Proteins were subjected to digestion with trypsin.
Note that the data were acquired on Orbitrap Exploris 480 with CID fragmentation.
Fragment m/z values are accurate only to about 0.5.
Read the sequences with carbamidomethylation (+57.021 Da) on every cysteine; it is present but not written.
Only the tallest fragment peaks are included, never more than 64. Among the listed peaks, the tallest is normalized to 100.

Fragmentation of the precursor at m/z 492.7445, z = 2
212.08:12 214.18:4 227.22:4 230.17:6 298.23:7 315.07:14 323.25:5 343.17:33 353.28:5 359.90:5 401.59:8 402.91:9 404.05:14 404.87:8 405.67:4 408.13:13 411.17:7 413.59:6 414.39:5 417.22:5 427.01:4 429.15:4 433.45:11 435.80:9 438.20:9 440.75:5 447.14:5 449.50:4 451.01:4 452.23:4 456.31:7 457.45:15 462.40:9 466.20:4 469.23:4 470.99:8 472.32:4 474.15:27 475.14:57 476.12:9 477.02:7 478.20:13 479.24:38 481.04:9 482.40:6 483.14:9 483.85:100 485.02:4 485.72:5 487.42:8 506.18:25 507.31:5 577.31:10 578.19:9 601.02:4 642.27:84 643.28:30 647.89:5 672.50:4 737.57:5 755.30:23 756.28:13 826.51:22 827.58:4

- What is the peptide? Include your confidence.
  ASALYACTK - 0.99

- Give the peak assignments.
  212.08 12 b(3)-18
214.18 4 ?
227.22 4 ?
230.17 6 ?
298.23 7 ?
315.07 14 ?
323.25 5 ?
343.17 33 b(4)
353.28 5 ?
359.90 5 ?
401.59 8 ?
402.91 9 ?
404.05 14 ?
404.87 8 ?
405.67 4 ?
408.13 13 y(3)
411.17 7 ?
413.59 6 ?
414.39 5 ?
417.22 5 ?
427.01 4 ?
429.15 4 ?
433.45 11 ?
435.80 9 ?
438.20 9 ?
440.75 5 ?
447.14 5 ?
449.50 4 ?
451.01 4 ?
452.23 4 ?
456.31 7 ?
457.45 15 y(8)^2
462.40 9 ?
466.20 4 ?
469.23 4 ?
470.99 8 ?
472.32 4 ?
474.15 27 ?
475.14 57 ?
476.12 9 ?
477.02 7 ?
478.20 13 a(5)
479.24 38 y(4)
481.04 9 ?
482.40 6 ?
483.14 9 ?
483.85 100 precursor-18^2
485.02 4 ?
485.72 5 ?
487.42 8 ?
506.18 25 b(5)
507.31 5 b(5) isotope
577.31 10 b(6)
578.19 9 ?
601.02 4 ?
642.27 84 y(5)
643.28 30 y(5) isotope
647.89 5 ?
672.50 4 ?
737.57 5 ?
755.30 23 y(6)
756.28 13 y(6) isotope
826.51 22 y(7)
827.58 4 y(7) isotope

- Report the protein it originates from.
  Protein FAM76B (Fam76b, Q80XP8), residues 3 to 11.

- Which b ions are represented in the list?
  b4, b5 and b6.

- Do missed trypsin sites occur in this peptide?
  No missed cleavages.